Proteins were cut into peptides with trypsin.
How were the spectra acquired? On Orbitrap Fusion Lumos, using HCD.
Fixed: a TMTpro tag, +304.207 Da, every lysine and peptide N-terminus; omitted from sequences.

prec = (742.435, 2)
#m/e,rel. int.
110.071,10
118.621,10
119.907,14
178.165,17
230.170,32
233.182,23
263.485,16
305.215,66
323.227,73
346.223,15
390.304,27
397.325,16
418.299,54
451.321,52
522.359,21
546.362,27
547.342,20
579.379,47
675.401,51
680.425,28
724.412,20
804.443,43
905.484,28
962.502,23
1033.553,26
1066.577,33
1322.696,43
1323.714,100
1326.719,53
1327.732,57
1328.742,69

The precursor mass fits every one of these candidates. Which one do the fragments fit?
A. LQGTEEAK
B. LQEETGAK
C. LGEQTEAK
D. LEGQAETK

B

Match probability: 99%
Annotated peaks: 305.215 = intact tag, 390.304 = a1+, 418.299 = b1+, 451.321 = y1+, 522.359 = y2+, 546.362 = b2+, 579.379 = y3+, 675.401 = b3+, 680.425 = y4+, 804.443 = b4+, 905.484 = b5+, 962.502 = b6+, 1033.553 = b7+, 1066.577 = y7+